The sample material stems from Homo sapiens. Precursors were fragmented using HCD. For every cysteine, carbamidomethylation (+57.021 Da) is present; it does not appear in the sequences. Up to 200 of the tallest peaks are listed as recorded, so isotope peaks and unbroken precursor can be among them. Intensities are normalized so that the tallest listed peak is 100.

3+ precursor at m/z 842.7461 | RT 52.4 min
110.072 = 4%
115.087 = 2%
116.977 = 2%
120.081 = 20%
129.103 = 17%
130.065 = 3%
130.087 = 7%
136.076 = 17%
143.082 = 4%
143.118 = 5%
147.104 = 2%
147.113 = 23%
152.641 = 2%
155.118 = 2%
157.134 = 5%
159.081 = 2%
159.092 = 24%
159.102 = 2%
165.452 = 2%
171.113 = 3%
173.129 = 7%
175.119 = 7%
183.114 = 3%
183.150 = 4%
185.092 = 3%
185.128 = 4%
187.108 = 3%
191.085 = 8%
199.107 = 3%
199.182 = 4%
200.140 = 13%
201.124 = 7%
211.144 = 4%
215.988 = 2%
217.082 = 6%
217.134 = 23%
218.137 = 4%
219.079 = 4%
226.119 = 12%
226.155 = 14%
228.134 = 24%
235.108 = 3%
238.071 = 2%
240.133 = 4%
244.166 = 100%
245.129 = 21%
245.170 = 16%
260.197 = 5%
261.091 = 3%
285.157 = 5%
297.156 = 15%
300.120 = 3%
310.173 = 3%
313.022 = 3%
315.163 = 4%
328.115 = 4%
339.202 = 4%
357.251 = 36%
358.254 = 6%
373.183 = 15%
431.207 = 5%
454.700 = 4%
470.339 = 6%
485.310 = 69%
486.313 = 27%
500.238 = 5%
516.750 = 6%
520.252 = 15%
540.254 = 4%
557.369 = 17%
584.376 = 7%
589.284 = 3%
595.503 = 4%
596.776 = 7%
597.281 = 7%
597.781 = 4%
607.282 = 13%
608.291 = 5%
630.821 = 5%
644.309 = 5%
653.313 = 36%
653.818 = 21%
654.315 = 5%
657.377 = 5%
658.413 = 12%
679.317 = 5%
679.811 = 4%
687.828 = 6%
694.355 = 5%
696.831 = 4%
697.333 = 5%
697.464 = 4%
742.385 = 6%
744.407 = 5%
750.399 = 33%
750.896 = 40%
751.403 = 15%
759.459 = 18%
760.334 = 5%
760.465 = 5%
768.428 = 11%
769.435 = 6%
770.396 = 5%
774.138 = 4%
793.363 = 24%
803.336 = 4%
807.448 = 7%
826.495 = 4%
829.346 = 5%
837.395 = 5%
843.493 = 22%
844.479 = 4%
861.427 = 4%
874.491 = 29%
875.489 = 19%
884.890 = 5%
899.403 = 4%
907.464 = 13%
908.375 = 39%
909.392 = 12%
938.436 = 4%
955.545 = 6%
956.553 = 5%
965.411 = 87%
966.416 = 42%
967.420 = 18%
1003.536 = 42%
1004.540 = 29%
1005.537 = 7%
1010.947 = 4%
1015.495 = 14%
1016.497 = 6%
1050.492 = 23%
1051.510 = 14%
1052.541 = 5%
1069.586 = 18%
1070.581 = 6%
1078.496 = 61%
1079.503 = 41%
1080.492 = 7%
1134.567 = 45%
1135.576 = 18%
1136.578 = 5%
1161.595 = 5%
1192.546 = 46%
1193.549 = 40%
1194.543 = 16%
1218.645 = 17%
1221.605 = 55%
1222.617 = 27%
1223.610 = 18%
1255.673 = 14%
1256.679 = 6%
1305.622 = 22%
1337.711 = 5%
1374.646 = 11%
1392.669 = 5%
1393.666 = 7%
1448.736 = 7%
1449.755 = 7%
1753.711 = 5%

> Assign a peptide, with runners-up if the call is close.
#1 RTDFSWDGINLSMEDTTSILPK (confidence 99%)

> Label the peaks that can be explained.
y1 at 147.113; y2 at 244.166; y3 at 357.251; y4 at 470.339; y5 at 557.369; y6 at 658.413; y7 at 759.459; y8 at 874.491; y9 at 1003.536; y10 at 1134.567; y11 at 1221.605; y13 at 1448.736; b3 at 373.183; b4 at 520.252; b5 at 607.282; b6 at 793.363; b7^2+ at 454.700; b8 at 965.411; b9 at 1078.496; b10 at 1192.546; b10^2+ at 596.776; b11 at 1305.622; b11^2+ at 653.313; b12 at 1392.669; b12^2+ at 696.831; y1-H2O at 129.103; y1-NH3 at 130.087; y2-H2O at 226.155; b11-H2O^2+ at 644.309; b12-H2O at 1374.646; b12-H2O^2+ at 687.828; int GI-CO at 143.118; int GI at 171.113; int LS-CO at 173.129; int LS-H2O at 183.114; int LP-CO at 183.150; int SM-CO at 191.085; int IN-CO at 200.140; int LS at 201.124; int LP at 211.144; int TD at 217.082; int SM at 219.079; int IN at 228.134; int FS at 235.108; int ME at 261.091; int GIN at 285.157; immonium F at 120.081; immonium W at 159.092; y2 M+1 at 245.170; y3 M+1 at 358.254; b10^2+ M+1 at 597.281; b10^2+ M+2 at 597.781; b5 M+1 at 608.291; b11^2+ M+1 at 653.818; b11^2+ M+2 at 654.315; b12^2+ M+1 at 697.333; y7 M+1 at 760.465; y8 M+1 at 875.489; b8 M+1 at 966.416; b8 M+2 at 967.420; y9 M+1 at 1004.540; y9 M+2 at 1005.537; b9 M+1 at 1079.503; y10 M+1 at 1135.576; y10 M+2 at 1136.578; b10 M+1 at 1193.549; b10 M+2 at 1194.543; y11 M+1 at 1222.617; y11 M+2 at 1223.610; b12 M+1 at 1393.666

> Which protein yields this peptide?
Protein FAM131B (FAM131B, Q86XD5), residues 21 to 42.